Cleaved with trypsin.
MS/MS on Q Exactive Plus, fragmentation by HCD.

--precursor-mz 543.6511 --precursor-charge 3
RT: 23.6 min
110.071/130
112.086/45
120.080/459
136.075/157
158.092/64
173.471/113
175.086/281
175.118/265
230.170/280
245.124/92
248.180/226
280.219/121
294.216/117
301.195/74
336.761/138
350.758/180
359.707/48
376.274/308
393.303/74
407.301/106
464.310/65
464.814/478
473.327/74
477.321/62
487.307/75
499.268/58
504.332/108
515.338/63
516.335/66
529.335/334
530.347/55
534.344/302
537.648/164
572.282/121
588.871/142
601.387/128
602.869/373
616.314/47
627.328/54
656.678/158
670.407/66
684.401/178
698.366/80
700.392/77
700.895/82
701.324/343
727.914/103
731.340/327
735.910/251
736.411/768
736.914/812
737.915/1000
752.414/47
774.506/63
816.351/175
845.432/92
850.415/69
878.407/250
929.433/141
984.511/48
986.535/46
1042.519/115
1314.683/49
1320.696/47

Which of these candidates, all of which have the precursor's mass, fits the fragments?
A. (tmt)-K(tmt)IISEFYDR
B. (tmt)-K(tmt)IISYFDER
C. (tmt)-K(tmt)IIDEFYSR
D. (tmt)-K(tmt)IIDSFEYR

(C)
How many b and y ions does each candidate match? 11 for A, 8 for B, 14 for C and 10 for D.

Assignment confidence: 99%
Peak identities: 464.814 b4(2+) | 120.080 imm(F) | 602.869 b6(2+) | 701.324 y5 | 529.335 b5(2+) | 230.170 tag ion | 175.118 y1 | 350.758 b2(2+) | 684.401 b7(2+) | 816.351 y6 | 537.648 parent-H2O(3+) | 136.075 imm(Y) | 929.433 y7 | 572.282 y4 | 294.216 b1(2+) | 1042.519 y8 | 407.301 b3(2+) | 727.914 b8(2+) | 245.124 y2-NH3 | 158.092 y1-NH3 | 112.086 imm(R-NH3)